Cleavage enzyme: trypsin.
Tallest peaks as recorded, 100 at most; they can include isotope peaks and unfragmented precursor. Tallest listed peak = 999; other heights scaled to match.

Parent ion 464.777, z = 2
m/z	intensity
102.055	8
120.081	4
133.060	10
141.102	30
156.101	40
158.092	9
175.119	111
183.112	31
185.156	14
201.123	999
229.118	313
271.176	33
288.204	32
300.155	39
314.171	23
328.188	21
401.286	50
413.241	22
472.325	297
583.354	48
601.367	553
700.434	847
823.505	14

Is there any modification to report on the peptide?
No, there is none to report.

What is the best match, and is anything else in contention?
DIVEALIR (prob. 99%)

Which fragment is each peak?
102.06 Imm-E
158.09 y1-NH3
175.12 y1
201.12 a2
229.12 b2
271.18 y2-NH3
288.20 y2
300.16 int VEA
314.17 int EAL
328.19 b3
401.29 y3
413.24 int IVEA
472.33 y4
583.35 y5-H2O
601.37 y5
700.43 y6

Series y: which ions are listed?
y1, y2, y3, y4, y5 and y6.